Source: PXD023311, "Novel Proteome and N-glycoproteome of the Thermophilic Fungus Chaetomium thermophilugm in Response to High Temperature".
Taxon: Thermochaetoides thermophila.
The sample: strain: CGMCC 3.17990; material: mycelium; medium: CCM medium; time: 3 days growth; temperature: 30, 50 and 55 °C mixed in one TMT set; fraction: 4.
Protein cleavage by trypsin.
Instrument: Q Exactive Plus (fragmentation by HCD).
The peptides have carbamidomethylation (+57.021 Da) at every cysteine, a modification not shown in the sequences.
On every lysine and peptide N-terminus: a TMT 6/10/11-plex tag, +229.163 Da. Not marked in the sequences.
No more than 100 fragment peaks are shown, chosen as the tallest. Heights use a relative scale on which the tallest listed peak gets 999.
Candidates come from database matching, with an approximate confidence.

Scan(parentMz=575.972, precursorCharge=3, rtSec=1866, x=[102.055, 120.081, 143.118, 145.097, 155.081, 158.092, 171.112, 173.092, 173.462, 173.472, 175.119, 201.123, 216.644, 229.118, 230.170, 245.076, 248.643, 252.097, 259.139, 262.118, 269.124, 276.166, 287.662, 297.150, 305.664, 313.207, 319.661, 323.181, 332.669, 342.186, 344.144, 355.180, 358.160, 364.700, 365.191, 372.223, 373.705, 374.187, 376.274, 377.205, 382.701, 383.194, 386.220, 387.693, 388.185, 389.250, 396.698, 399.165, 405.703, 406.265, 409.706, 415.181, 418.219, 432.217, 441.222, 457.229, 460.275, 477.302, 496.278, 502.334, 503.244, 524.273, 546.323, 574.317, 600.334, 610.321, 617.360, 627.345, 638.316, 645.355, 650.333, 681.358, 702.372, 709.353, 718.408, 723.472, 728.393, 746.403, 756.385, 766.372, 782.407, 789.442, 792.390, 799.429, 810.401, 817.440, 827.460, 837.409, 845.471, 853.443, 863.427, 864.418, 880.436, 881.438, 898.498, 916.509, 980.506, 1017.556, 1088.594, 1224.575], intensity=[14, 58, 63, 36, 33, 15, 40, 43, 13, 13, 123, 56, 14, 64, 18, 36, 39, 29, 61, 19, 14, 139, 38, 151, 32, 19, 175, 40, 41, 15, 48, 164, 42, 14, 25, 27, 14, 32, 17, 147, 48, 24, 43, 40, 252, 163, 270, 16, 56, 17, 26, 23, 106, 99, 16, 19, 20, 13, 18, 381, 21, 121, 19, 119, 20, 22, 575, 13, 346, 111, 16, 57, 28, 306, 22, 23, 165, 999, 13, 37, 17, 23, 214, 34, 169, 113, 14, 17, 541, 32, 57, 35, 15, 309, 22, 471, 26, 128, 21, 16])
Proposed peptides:
* M(ox)FNATAVEDLITR: 99%
Monoisotopic mass: 1724.8970 Da
Matched intensity: 76%
Bond coverage: 12 of 12
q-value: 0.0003
Source protein: Thiamine thiazole synthase (CTHT_0017160, G0S2G6)
Position in protein: 178-190
Measured neutral mass: 1724.894 Da
Order taken from the database: none
Fragment ions: y6+ = 746.403 | y5+ = 617.360 | y7+ = 845.471 | y8+ = 916.509 | y4+ = 502.334 | b3+ = 638.316 | b6+ = 881.438 | b4+ = 709.353 | b5-H2O+ = 792.390 | b5+ = 810.401 | y6-H2O+ = 728.393 | y3+ = 389.250 | b1+ = 377.205 | y2+ = 276.166 | y9+ = 1017.556 | y1+ = 175.119 | b2+ = 524.273 | b3-CH4SO+ = 574.317 | b6-CH4SO+ = 817.440 | b4-CH4SO+ = 645.355 | int VE = 229.118 | int AV-CO = 143.118 | y2-NH3+ = 259.139 | imm F = 120.081 | b6-H2O+ = 863.427 | a4+ = 681.358 | int VE-CO = 201.123 | int VED = 344.144 | int AT = 173.092 | int EDL = 358.160 | int AV = 171.112 | int AT-CO = 145.097 | int ED = 245.076 | b6-NH3+ = 864.418 | int AT-H2O = 155.081 | a6+ = 853.443 | y3-NH3+ = 372.223 | b7+ = 980.506 | y6-NH3++ = 365.191 | int AVED = 415.181 | y8-H2O+ = 898.498 | a3+ = 610.321 | y10+ = 1088.594 | b2-CH4SO+ = 460.275 | y5-NH3+ = 600.334 | int VEDL = 457.229 | int FN = 262.118 | a2+ = 496.278 | intact tag = 230.170 | a5+ = 782.407 | b9+ = 1224.575 | y1-NH3+ = 158.092 | y6++ = 373.705 | y7-H2O+ = 827.460 | y6-H2O++ = 364.700 | imm E = 102.055